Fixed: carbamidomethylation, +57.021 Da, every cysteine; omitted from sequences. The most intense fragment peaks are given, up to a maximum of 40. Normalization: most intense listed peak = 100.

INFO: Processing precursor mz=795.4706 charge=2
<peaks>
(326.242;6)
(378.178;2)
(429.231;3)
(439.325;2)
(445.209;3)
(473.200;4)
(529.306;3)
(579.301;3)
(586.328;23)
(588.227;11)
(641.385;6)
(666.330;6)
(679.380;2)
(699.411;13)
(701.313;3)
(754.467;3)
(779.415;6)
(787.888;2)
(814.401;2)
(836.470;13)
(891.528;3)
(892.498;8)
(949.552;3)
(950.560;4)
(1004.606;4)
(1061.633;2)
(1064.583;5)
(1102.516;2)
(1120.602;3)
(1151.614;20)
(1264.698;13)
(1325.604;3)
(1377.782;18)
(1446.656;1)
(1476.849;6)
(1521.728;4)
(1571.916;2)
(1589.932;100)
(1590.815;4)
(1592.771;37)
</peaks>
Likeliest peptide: IVLLSDIHLGPTVGR - firm
Modified residues: none | Molecular formula: C72H124N20O20 | Mass error: -2.2 ppm | Share of listed intensity explained: 69% | Backbone bonds with an ion: 10 of 14 | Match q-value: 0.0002 | Species: Mus musculus | Precursor neutral mass: 1588.927 Da | Stretches of unproven order: P11-R15
Fragment ions: 529.306 (y5), 586.328 (y6), 699.411 (y7), 836.470 (y8), 949.552 (y9), 1064.583 (y10), 1151.614 (y11), 1264.698 (y12), 1377.782 (y13), 1476.849 (y14), 326.242 (b3), 439.325 (b4), 641.385 (b6), 754.467 (b7), 891.528 (b8), 1004.606 (b9), 1061.633 (b10), 1589.932 (precursor), 429.231 (internal LLSD)

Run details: Sample from Mus musculus. Digest: trypsin. Source instrument: timsTOF Pro. Fragments with a clear isotope pattern were recalculated as singly charged ions.